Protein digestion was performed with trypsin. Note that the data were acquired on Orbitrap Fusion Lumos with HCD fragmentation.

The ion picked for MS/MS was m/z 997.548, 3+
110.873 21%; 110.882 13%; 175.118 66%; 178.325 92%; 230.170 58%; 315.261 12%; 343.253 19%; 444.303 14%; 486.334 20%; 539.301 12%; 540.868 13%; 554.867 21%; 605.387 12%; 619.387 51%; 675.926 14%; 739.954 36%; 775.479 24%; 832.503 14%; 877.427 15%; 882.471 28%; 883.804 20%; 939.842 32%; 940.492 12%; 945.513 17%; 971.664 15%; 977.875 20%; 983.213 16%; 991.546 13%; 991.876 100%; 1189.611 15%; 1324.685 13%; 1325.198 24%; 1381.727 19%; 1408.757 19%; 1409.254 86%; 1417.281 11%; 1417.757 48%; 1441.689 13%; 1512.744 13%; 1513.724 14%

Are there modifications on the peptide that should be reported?
Yes. To report: a TMT 6/10/11-plex tag on the N-terminus, a TMT 6/10/11-plex tag on K5, carbamidomethylation on C12 and a TMT 6/10/11-plex tag on K17.

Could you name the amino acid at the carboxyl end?
Arginine (R).

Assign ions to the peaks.
175.12 y1, 1441.69 y9, 1512.74 y10, 877.43 y12 2+, 1324.69 y18 2+, 343.25 b1, 444.30 b2, 971.66 b5, 486.33 b5 2+, 554.87 b6 2+, 619.39 b7 2+, 675.93 b8 2+, 739.95 b9 2+, 775.48 b10 2+, 832.50 b11 2+, 1408.76 b18 2+, 315.26 a1, 991.55 p-H2O 3+, 991.88 p-NH3 3+, 230.17 whole tag, 1325.20 y18 2+ M+1

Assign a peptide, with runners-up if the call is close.
(tmt)-LTGIK(tmt)HELQANC(cam)YEEVK(tmt)DR
Conf.: almost certain

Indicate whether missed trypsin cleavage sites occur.
n = 2; after K5 and K17.

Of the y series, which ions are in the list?
y1, y9, y10, y12 and y18.